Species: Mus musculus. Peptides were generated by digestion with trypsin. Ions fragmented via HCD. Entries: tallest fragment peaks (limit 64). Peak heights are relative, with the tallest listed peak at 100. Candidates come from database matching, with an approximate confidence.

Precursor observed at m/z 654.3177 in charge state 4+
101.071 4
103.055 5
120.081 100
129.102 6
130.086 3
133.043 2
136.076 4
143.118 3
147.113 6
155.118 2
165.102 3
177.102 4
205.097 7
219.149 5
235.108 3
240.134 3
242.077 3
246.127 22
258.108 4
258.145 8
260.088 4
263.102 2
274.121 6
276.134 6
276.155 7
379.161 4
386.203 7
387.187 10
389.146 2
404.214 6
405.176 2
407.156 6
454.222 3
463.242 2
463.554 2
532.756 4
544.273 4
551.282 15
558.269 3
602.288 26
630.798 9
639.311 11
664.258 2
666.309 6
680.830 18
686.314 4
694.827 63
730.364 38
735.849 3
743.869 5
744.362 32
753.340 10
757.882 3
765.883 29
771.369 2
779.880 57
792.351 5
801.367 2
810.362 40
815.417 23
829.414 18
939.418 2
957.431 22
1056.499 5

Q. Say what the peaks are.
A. 147.113 = y1 +K | 276.155 = y2 +E | 404.214 = y3 +Q | 551.282 = y4 +F | 666.309 = y5 +D | 753.340 = y6 +S | 810.362 = y7 +G | 957.431 = y8 +F | 1056.499 = y9 +V | 274.121 = b2 +C[Carbamidomethyl]L | 463.242 = b7^2 | 602.288 = b9^2 +YD | 630.798 = b10^2 +G | 694.827 = b11^2 +Q | 463.554 = b11^3 | 744.362 = b12^2 +V | 779.880 = b13^2 +A | 829.414 = b14^2 +V | 129.102 = y1-H2O | 130.086 = y1-NH3 | 258.145 = y2-H2O | 386.203 = y3-H2O | 387.187 = y3-NH3 | 792.351 = y7-H2O | 939.418 = y8-H2O | 686.314 = b11-NH3^2 | 735.849 = b12-NH3^2 | 771.369 = b13-NH3^2 | 133.043 = a1 | 246.127 = a2 | 177.102 = internal FG-CO | 205.097 = internal FG | 235.108 = internal DF-CO | 242.077 = internal GSD-H2O | 258.108 = internal QE | 260.088 = internal GSD | 263.102 = internal DF | 276.134 = internal FQ | 405.176 = internal FQE | 407.156 = internal FGSD | 101.071 = Q immonium | 120.081 = F immonium | 136.076 = Y immonium

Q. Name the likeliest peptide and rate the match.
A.
- C[Carbamidomethyl]LPRQNRYDGQVAVFGSDFQEK | 99%

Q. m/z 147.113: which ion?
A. The peak at m/z 147.113 is y1: the last residue (K), charge 1+.

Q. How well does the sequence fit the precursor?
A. The expected m/z is 654.3171, making the error +0.9 ppm.

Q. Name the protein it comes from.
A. Ubiquitin-like modifier-activating enzyme 1 (Uba1, Q02053), residues 444 to 465.

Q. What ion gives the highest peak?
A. The peak at m/z 120.081 is the ion F immonium, which here means the immonium ion of phenylalanine.